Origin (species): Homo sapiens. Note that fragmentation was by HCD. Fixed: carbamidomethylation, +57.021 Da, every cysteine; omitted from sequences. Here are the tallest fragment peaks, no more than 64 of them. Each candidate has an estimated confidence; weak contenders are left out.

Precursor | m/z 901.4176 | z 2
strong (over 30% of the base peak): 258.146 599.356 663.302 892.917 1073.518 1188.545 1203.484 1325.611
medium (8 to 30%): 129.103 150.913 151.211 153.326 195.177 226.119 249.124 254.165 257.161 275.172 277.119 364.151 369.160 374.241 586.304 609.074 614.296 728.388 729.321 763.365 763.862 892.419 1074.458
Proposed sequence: FESLHDTEDEPQVQK (prob. 0.99)
Modified residues: none | Molecular formula: C77H116N20O30 | Bonds covered: 9 of 14 | From protein: Mitogen-activated protein kinase 12 (MAPK12, P53778) | Position in protein: 311-325 | Organism: Homo sapiens | Neutral mass: 1800.821 Da | Order not fixed by the main ion series: F1-E2, T7-D9, P11-Q12, Q14-K15
Matched peaks:
275.172: y2+
374.241: y3+
599.356: y5+
728.388: y6+
1073.518: y9+
1188.545: y10+
1325.611: y11+
663.302: y11++
763.365: y13++
277.119: b2+
364.151: b3+
614.296: b5+
729.321: b6+
1074.458: b9+
1203.484: b10+
129.103: y1-H2O+
257.161: y2-H2O+
258.146: y2-NH3+
249.124: a2+
586.304: a5+
892.419: precursor-H2O++
892.917: precursor-NH3++
226.119: int(PQ)
763.862: y13++ M+1